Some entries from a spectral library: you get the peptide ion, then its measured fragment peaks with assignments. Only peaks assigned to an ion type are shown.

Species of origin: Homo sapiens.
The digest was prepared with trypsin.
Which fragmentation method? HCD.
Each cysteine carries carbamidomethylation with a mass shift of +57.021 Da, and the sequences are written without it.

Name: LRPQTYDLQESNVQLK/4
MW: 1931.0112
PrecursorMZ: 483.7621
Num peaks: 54
129.103 20 y1-H2O
130.087 13 y1-NH3
136.076 48 imm Y
147.114 21 y1
186.125 6 int NV-CO
201.125 25 int DL-CO
202.084 13 int SN
214.120 5 int NV
226.120 22 int PQ
228.135 14 int VQ
229.119 7 int DL
242.151 12 int LQ
242.187 4 y2-H2O
253.167 100 b2-NH3
258.111 5 int QE
260.198 27 y2
270.194 59 b2
279.099 11 int YD
289.676 4 b5-H2O++
298.681 6 b5++
301.152 7 int SNV
309.156 4 int PQT-H2O
327.167 7 int PQT
342.179 10 int NVQ
370.248 20 y3-H2O
371.232 29 y3-NH3
380.149 5 int TYD
388.257 22 y3
428.721 13 b7-H2O++
437.727 11 b7++
455.260 4 int NVQL
464.250 4 y8-H2O++
467.310 7 a4
485.760 8 b8-NH3++
487.326 30 y4
494.268 14 b8++
495.307 27 b4
568.361 13 a5
578.345 18 b5-H2O
584.349 6 y5-NH3
596.355 30 b5
601.371 35 y5
605.259 28 int PQTYD
671.377 9 y6-NH3
688.402 41 y6
731.420 4 a6
742.394 4 b6-NH3
759.418 10 b6
799.435 12 y7-H2O
817.445 21 y7
856.434 25 b7-H2O
874.446 85 b7
928.475 7 y8-NH3
987.533 7 b8
P(correct): 99%

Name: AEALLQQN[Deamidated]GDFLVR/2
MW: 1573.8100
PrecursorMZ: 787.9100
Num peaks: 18
173.094 36 a2
175.120 64 y1
185.130 10 int AL
201.088 100 b2
242.149 10 int LQ
272.126 91 b3
357.213 29 a4
385.211 22 b4
387.271 11 y3
534.344 19 y4
587.302 13 y10-NH3++
706.393 45 y6
821.417 48 y7
932.447 19 y8-NH3
949.474 46 y8
1060.512 44 y9-NH3
1077.535 44 y9
1190.621 14 y10
P(correct): 90%

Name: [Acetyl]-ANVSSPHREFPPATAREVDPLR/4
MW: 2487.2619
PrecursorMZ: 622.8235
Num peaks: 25
102.055 10 imm E
110.071 3 imm H
120.081 8 imm F
175.119 10 y1
186.123 4 int NV-CO
200.102 10 a2
210.088 13 b2-H2O
211.071 4 b2-NH3
214.119 5 int NV
228.098 56 b2
327.168 4 b3
385.257 47 y3
441.248 7 y12+++
584.287 7 b10++
612.841 12 y11++
618.570 10 prec-NH3++++
631.008 5 y16+++
661.361 26 y12++
663.355 16 y17+++
692.367 21 y18+++
692.698 32 y18+++ isotope
721.375 100 y19+++
754.397 42 y20+++
792.409 28 y21+++
802.910 6 b15++
P(correct): 99%